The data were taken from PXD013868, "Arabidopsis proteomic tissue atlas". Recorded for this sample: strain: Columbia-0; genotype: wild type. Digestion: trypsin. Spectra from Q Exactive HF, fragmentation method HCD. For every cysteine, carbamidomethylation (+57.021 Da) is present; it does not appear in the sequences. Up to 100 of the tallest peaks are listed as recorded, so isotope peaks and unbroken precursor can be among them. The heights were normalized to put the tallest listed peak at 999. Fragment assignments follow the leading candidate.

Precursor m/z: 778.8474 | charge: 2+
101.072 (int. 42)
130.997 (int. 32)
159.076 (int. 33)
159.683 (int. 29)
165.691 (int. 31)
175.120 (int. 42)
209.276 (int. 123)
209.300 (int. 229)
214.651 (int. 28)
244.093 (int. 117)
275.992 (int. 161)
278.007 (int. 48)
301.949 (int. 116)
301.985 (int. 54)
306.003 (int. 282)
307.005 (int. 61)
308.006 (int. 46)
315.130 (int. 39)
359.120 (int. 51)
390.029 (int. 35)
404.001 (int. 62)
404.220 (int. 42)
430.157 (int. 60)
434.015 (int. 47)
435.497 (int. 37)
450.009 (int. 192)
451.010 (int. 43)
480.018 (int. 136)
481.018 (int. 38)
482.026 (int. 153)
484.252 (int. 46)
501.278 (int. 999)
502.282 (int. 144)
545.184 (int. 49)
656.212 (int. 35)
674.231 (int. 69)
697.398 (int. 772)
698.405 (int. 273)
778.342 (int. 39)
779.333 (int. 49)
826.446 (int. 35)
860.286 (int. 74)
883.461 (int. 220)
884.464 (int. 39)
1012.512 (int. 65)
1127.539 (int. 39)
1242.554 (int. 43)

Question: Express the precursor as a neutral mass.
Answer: That works out to 1555.680 Da: (m/z − 1.00728) × 2.

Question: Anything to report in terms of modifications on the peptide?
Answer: The answer is no.

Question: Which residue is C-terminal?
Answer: Residue: arginine (R).

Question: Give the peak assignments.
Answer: 175.12 (y1 +R), 404.22 (y4 +GTA), 501.28 (y5 +P), 697.40 (y7 +PV), 826.45 (y8 +E), 883.46 (y9 +G), 1012.51 (y10 +E), 1127.54 (y11 +D), 1242.55 (y12 +D), 315.13 (b3 +ADQ), 430.16 (b4 +D), 545.18 (b5 +D), 674.23 (b6 +E), 860.29 (b8 +GE), 484.25 (y5-NH3), 656.21 (b6-H2O), 159.08 (a2), 244.09 (internal-DQ), 359.12 (internal-DQD), 101.07 (immonium Q), 502.28 (y5 M+1), 698.41 (y7 M+1), 884.46 (y9 M+1)

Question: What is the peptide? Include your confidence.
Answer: ADQDDEGEPVPGTAR
Match probability: 99%